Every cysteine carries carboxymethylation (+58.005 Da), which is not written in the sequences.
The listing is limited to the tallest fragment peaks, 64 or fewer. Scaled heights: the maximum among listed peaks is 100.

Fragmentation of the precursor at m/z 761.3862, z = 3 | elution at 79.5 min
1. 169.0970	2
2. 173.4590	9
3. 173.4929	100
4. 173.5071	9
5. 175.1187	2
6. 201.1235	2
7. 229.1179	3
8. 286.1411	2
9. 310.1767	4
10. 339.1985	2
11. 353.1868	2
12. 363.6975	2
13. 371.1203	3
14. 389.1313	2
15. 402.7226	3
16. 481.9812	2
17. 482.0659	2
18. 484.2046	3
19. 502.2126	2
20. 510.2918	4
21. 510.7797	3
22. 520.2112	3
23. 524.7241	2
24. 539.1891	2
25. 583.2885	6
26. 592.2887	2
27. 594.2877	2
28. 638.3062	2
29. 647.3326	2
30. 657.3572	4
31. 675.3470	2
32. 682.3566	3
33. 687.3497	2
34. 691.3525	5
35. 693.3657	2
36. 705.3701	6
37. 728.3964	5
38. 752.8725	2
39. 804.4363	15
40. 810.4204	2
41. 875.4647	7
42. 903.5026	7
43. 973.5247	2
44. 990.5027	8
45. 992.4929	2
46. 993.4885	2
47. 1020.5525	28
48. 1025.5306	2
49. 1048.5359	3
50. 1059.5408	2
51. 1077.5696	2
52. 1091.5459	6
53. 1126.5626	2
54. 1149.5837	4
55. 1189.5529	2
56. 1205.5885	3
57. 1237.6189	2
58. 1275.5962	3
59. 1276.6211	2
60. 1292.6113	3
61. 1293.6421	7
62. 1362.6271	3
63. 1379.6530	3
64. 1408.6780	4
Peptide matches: {"LPAHNTAVVSSNTDFAFSLYK": "almost certain"}
Mods: none
Elemental formula: C104H156N26O32
Monoisotopic mass: 2281.1379 Da
Bonds covered: 12 of 20
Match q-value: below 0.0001
Observed mass: 2281.137 Da
Identified fragments: 310.1767 = y2 +YK, 510.2918 = y4 +SL, 657.3572 = y5 +F, 728.3964 = y6 +A, 875.4647 = y7 +F, 990.5027 = y8 +D, 1091.5459 = y9 +T, 1205.5885 = y10 +N, 1292.6113 = y11 +S, 1379.6530 = y12 +S, 705.3701 = b7, 353.1868 = b7(2+), 804.4363 = b8 +V, 402.7226 = b8(2+), 903.5026 = b9 +V, 1077.5696 = b11 +SS, 594.2877 = y10-H2O(2+), 1275.5962 = y11-NH3, 638.3062 = y11-NH3(2+), 1362.6271 = y12-NH3, 992.4929 = y18-NH3(2+), 687.3497 = b7-H2O, 973.5247 = b10-NH3, 1059.5408 = b11-H2O

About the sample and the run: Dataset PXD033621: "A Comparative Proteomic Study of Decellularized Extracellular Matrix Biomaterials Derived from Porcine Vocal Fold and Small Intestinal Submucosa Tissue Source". The sample was taken from Sus scrofa. Recorded for this sample: material: vocal fold; treatment: native (not decellularized). The digesting enzyme was trypsin. Tandem mass spectra were obtained on Orbitrap Fusion.